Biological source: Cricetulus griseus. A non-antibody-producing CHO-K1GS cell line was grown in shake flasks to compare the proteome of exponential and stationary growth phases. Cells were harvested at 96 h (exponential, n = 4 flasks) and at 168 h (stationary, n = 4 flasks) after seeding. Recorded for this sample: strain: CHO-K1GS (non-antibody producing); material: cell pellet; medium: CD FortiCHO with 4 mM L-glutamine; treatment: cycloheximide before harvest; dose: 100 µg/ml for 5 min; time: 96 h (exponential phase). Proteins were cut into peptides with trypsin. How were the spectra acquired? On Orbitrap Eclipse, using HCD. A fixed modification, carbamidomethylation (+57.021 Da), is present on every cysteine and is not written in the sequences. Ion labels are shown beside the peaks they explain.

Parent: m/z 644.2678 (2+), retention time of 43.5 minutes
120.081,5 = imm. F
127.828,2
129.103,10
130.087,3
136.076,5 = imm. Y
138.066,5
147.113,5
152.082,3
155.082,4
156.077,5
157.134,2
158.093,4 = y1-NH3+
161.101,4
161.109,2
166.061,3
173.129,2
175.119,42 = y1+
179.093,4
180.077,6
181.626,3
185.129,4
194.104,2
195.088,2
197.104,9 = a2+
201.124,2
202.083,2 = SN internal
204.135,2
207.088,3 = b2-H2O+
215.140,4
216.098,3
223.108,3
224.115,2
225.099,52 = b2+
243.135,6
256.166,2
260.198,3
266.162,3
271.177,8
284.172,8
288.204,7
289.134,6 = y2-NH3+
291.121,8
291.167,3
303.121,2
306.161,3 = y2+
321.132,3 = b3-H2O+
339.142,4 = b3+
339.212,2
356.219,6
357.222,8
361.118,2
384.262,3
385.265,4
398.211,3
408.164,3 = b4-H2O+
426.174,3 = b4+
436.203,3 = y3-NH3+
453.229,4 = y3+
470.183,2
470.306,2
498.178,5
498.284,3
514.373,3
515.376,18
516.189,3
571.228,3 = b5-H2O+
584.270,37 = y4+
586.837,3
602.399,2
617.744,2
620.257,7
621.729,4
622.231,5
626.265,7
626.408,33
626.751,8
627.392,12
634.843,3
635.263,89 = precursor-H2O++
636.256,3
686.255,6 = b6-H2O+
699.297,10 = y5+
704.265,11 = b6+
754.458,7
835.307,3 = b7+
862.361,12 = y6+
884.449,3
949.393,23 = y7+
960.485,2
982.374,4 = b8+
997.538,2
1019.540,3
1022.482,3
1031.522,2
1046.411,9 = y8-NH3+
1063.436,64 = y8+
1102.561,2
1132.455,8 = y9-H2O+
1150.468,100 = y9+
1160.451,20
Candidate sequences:
1. HSNSYDMFMR (secure, 99%)
Modified residues: none
Molecular formula: C54H78N16O17S2
Monoisotopic mass: 1286.5172 Da
Precursor error: +3.0 ppm
Explained intensity: 61%
Bonds covered: 9 of 9
Neutral mass: 1286.521 Da
Residues whose order the peaks leave open: none